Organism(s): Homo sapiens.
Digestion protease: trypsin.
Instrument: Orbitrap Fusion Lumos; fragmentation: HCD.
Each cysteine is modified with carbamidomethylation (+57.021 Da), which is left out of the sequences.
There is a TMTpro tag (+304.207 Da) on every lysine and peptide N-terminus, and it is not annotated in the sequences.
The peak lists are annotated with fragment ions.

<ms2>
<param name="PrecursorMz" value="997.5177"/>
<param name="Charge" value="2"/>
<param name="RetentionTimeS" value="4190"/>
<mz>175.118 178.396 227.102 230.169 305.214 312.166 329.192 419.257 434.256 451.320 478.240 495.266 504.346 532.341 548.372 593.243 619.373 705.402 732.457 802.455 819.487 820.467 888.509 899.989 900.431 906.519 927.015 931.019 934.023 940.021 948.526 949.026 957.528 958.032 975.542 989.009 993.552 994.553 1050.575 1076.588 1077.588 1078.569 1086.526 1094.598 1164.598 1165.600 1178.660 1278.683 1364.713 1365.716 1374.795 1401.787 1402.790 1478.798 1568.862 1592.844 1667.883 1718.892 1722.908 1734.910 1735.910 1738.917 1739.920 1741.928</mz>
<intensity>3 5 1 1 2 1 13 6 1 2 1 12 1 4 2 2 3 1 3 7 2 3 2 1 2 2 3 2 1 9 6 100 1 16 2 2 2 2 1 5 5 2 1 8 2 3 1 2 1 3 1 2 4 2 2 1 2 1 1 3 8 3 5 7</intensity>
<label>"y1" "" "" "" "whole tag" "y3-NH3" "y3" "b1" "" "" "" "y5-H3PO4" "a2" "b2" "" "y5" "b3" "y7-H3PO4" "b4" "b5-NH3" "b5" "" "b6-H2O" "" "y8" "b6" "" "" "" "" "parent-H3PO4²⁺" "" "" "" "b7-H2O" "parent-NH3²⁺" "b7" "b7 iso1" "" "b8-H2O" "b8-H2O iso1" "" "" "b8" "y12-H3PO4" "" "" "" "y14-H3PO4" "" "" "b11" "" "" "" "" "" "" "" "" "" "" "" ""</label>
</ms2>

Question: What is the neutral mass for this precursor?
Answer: M = (m/z − 1.00728) × 2 = 1993.021 Da.

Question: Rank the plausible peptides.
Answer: NLSLSSSTPPLPS[Phospho]PGR
Est. probability: 99%